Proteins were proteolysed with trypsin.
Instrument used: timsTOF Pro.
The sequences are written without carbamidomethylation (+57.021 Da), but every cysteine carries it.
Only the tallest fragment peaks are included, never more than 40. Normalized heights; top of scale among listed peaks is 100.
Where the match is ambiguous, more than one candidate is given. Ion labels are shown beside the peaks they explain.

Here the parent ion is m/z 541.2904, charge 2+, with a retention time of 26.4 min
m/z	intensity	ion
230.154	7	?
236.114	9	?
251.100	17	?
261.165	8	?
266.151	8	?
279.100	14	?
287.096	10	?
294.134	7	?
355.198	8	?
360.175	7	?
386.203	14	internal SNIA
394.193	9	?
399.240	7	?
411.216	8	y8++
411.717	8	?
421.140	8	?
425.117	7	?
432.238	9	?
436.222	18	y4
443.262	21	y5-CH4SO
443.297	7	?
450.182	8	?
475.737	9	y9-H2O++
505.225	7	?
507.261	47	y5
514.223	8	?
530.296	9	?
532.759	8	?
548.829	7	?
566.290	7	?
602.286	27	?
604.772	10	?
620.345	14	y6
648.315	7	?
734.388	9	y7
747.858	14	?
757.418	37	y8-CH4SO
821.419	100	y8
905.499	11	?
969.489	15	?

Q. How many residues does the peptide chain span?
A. It contains 10 residues.

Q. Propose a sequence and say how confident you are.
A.
- LFSNIAAAM(+15.99)K | near certain, 99%

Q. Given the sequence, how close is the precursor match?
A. The calculated m/z comes out at 541.2892, for an error of +2.3 ppm.

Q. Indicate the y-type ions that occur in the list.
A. y4, y5, y6, y7 and y8.